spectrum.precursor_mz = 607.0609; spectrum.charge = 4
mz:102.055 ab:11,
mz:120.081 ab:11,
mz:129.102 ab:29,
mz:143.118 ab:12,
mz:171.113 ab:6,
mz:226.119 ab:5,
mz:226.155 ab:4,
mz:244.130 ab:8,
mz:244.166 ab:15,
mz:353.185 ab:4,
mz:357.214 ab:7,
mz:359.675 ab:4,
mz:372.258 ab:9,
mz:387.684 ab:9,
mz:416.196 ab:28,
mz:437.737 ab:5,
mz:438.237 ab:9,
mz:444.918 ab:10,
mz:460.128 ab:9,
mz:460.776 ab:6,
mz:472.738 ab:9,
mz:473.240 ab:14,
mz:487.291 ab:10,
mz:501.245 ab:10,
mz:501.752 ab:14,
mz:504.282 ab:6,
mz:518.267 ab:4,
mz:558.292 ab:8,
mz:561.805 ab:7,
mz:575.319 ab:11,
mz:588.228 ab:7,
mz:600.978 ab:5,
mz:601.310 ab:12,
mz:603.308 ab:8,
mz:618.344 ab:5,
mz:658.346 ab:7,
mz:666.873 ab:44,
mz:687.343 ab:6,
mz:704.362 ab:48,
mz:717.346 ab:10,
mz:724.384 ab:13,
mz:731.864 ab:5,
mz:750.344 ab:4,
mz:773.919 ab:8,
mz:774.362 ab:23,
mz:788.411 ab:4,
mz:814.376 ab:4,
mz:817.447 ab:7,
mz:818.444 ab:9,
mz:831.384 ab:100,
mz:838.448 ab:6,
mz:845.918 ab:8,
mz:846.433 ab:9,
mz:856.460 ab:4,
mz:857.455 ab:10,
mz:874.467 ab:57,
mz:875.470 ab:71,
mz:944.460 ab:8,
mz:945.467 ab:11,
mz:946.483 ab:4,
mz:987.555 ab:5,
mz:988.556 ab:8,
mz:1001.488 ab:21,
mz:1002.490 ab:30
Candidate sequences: {"MQTELFEVDPLSDNRKLYAR": "good, 90%"}
PTMs: none
Formula: C106H169N29O34S
Mass error: +1.5 ppm
Intensity explained: 14%
Cleavages seen: 7 of 19
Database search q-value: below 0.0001
Organism: Akkermansia muciniphila
Order not fixed by the main ion series: M1-F6, S12-D13, N14-R20
Fragment ions:
102.06 → Imm-E
120.08 → Imm-F
444.92 → y11+++
460.78 → y7++
561.81 → y9++
618.34 → y10++
666.87 → y11++
724.38 → y12++
750.34 → b6
773.92 → y13++
838.45 → y14++
Probable second peptide in the scan: KDIFAELGLGGDDDKPK [z=3] - b2 244.13, y2 244.17, b3 357.21, y3 372.26, y4 487.29, b4 504.28, b5 575.32, b6 704.36, y6 717.35, y7 774.36, b7 817.45, y8 831.38, b8 874.47, b9 987.56, y10 1001.49

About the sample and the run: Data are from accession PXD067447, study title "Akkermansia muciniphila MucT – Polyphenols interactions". Taxon: Akkermansia muciniphila ATCC BAA-835. Experimental condition: strain: MucT (ATCC BAA-835); material: cells; medium: basal medium; treatment: vehicle control; time: 21 h. Proteolysis: trypsin. Acquired on Orbitrap Exploris 480 with HCD.